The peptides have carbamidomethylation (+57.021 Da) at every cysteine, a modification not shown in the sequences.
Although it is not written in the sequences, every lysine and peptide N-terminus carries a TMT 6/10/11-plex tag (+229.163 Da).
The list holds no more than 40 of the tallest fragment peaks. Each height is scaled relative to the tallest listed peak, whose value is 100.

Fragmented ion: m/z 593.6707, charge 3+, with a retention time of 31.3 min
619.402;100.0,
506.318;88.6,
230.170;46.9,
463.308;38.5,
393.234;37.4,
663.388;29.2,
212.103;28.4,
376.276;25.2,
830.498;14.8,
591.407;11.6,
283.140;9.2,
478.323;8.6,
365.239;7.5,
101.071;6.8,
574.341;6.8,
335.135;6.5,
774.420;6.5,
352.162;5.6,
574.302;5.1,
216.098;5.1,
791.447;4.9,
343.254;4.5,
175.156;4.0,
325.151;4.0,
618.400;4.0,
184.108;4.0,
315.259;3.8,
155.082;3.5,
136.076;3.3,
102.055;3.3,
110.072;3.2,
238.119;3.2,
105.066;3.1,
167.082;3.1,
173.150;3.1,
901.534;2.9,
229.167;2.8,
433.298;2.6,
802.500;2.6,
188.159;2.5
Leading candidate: YLIPNASQAESK
Estimated confidence: 0.99
Alternatives: -
Mass error: -4.3 ppm; Share of listed intensity explained: 88%; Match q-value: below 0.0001; Protein: 14-3-3 protein beta/alpha-A (ywhaba, Q5PRD0); Residues: 104-115; Organism: Danio rerio; Neutral mass: 1777.990 Da; Order not fixed by the main ion series: P4-N5, A9-E10
Assigned peaks: {"376.276": "y1 +K", "463.308": "y2 +S", "663.388": "y4 +AE", "791.447": "y5 +Q", "393.234": "b1 +Y", "506.318": "b2 +L", "619.402": "b3 +I", "830.498": "b5 +PN", "901.534": "b6 +A", "574.341": "y3-H2O", "774.420": "y5-NH3", "365.239": "a1", "478.323": "a2", "591.407": "a3", "802.500": "a5", "184.108": "int(PN-CO)", "212.103": "int(PN)", "216.098": "int(SQ)", "283.140": "int(PNA)", "101.071": "imm(Q)", "102.055": "imm(E)", "136.076": "imm(Y)", "230.170": "whole tag"}

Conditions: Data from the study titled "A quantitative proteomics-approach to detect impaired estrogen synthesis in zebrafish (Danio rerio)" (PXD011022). The sample was sourced from Danio rerio. The sample: material: testis; time: 21 days exposure. Peptides were produced with trypsin as the protease. Mass spectrometer: Q Exactive.